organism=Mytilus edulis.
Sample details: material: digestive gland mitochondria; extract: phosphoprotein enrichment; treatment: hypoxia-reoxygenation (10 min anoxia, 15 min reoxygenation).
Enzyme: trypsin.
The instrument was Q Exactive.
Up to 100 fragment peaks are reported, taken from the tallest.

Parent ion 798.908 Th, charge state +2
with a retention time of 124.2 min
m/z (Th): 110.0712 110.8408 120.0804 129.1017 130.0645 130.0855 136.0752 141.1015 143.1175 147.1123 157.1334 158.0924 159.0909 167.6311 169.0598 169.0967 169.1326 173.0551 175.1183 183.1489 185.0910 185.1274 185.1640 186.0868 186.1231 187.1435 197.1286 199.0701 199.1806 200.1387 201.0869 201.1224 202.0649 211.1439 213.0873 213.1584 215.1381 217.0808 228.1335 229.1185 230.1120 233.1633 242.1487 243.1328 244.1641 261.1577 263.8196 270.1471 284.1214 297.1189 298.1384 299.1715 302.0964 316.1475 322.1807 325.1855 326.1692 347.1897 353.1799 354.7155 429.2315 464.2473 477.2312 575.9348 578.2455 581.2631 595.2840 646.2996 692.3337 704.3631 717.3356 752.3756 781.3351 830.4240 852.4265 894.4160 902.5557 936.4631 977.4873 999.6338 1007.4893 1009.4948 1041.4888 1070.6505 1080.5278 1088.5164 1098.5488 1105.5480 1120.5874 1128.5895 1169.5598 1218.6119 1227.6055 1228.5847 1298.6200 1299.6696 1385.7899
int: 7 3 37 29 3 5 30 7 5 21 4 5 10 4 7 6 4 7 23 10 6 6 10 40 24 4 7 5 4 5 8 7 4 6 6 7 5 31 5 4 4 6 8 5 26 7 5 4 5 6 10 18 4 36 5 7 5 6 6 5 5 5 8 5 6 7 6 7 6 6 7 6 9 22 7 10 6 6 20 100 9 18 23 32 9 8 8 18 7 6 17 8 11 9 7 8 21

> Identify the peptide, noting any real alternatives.
- ANLAEVFTWTGYPK	99%

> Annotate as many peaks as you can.
120.08 immonium F, 129.10 y1-H2O, 130.09 y1-NH3, 136.08 immonium Y, 147.11 y1, 158.09 a2, 159.09 immonium W, 169.06 b2-NH3, 186.09 b2, 244.16 y2, 299.17 b3, 353.18 b4-NH3, 464.25 y4, 477.23 internal-EVFT, 852.43 y7, 1098.55 y9, 1227.61 y10, 1298.62 y11

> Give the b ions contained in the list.
b2 and b3.

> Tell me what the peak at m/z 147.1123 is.
m/z 147.1123 = y1; the last residue (K), charge 1+.

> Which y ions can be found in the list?
y1, y2, y4, y7, y9, y10 and y11.